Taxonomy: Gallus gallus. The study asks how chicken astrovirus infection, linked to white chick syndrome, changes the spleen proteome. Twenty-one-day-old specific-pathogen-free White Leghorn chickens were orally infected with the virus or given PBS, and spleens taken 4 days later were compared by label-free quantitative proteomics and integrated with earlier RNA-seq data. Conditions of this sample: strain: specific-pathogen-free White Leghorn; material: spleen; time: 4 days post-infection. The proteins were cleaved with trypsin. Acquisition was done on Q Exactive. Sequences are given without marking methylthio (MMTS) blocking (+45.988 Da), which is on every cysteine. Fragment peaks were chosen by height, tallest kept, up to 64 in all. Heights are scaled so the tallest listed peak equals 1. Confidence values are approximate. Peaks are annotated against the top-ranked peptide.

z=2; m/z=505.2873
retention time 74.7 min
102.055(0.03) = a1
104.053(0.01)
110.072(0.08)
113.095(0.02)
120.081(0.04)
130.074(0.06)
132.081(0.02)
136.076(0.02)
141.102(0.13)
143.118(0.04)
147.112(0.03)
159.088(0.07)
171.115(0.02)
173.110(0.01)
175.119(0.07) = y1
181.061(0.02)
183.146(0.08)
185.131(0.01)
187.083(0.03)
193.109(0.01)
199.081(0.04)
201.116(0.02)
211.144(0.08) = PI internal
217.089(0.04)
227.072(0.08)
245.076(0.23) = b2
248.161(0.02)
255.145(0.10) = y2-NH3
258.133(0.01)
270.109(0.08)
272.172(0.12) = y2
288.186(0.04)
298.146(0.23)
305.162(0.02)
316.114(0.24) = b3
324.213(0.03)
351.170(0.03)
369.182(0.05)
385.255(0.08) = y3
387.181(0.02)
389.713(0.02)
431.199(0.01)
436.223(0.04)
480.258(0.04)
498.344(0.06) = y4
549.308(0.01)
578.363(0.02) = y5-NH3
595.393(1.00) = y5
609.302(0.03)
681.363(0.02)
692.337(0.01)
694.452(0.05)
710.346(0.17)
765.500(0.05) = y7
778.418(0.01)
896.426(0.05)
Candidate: EDAVPILPR (99%)
PTMs: none | Elemental formula: C45H76N12O14 | Calculated monoisotopic mass: 1008.5604 Da | Measured neutral mass: 1008.560 Da | Residues whose order the peaks leave open: E1-D2